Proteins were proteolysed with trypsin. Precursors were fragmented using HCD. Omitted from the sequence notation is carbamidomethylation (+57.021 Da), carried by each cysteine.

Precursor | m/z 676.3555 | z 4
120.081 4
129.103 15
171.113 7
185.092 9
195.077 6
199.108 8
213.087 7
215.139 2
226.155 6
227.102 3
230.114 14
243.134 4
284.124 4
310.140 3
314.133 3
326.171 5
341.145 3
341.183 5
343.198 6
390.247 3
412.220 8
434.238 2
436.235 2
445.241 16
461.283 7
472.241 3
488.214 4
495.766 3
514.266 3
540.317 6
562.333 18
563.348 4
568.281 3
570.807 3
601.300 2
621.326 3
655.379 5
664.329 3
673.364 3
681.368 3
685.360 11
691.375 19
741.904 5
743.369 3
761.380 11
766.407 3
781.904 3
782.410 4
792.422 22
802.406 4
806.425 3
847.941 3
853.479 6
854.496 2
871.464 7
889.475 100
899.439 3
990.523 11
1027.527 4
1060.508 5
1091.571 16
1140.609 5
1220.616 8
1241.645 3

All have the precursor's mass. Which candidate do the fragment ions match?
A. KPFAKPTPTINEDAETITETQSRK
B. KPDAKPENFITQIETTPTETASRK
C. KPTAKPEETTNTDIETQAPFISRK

B. b and y ions with a match: 2 for A, 26 for B and 2 for C.

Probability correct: 99%
Fragment assignments: y8 at 889.48, y7 at 792.42, y6 at 691.38, y5 at 562.33, y10 at 1091.57, y8^2 at 445.24, y1-H2O at 129.10, int TQ at 230.11, y9 at 990.52, b12^2 at 685.36, int PD-CO at 185.09, y11 at 1220.62, int TP at 199.11, b4 at 412.22, y4 at 461.28, int PD at 213.09, y8-H2O at 871.46, int TP-CO at 171.11, b5 at 540.32, b2 at 226.16, int ITQ at 343.20, b10 at 1140.61, b13^2 at 741.90, b3 at 341.18, imm F at 120.08, y14^2 M+1 at 782.41, int IE at 243.13, int PDA at 284.12, b9 at 1027.53, int PENF at 488.21, y3 at 390.25, b15-H2O^2 at 847.94, y14^2 at 781.90, b10^2 at 570.81, b11 at 1241.65, b11^2 at 621.33, int TQIE at 472.24, int PE at 227.10, b9^2 at 514.27, b7 at 766.41, y6-H2O at 673.36, int PEN at 341.15, b14^2 at 806.43, y9^2 at 495.77, int PENFI at 601.30, int IT at 215.14, y8-H2O^2 at 436.24